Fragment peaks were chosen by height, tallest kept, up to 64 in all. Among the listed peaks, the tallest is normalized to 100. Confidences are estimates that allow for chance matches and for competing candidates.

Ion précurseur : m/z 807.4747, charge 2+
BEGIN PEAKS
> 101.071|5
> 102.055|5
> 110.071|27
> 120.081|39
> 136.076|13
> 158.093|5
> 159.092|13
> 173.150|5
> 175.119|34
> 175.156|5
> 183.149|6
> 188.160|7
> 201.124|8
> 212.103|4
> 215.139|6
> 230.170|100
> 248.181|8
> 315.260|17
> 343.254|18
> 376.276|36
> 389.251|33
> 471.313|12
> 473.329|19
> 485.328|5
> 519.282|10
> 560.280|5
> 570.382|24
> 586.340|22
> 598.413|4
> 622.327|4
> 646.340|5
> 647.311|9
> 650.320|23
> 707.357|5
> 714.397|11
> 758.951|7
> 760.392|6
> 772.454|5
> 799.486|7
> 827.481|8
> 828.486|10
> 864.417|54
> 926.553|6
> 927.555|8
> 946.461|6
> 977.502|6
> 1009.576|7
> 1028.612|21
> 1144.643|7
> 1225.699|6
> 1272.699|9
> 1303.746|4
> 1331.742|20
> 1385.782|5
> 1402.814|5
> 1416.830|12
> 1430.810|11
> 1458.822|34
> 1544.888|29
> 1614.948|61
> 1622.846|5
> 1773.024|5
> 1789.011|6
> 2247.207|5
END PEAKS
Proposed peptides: {"(tmt)-IQDAGLVLADTLR": 0.99}
Formula: C68[13C]4H125N18[15N]O22
Bond coverage: 8 of 12
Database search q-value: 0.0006
Protein: Hydroxyacid-oxoacid transhydrogenase, mitochondrial (ADHFE1, Q8IWW8)
Position in protein: 396-408
Protein's organism: Homo sapiens
Stretches of unproven order: A4-G5, L8-D10, T11-L12
Marked peaks: 230.170 -> whole tag; 175.119 -> y1; 389.251 -> y3; 586.340 -> b3; 1028.612 -> y10; 343.254 -> b1; 315.260 -> a1; 471.313 -> b2; 714.397 -> b5; 827.481 -> b6; 799.486 -> a6; 926.553 -> b7; 1225.699 -> b10; 101.071 -> immonium Q; 158.093 -> y1-NH3

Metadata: Origin (species): Homo sapiens. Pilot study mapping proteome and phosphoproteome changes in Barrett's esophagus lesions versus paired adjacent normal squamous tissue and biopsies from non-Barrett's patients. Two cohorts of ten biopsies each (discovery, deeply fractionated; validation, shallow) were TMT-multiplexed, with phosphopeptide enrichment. Sample conditions: material: esophageal biopsy; multiplexed: Barrett's esophagus, paired adjacent normal and non-Barrett's control biopsies. Digestion was done with trypsin. For these measurements the instrument was Q Exactive HF-X. Multiply charged fragments may be listed at their singly charged m/z, since the data were charge-deconvoluted.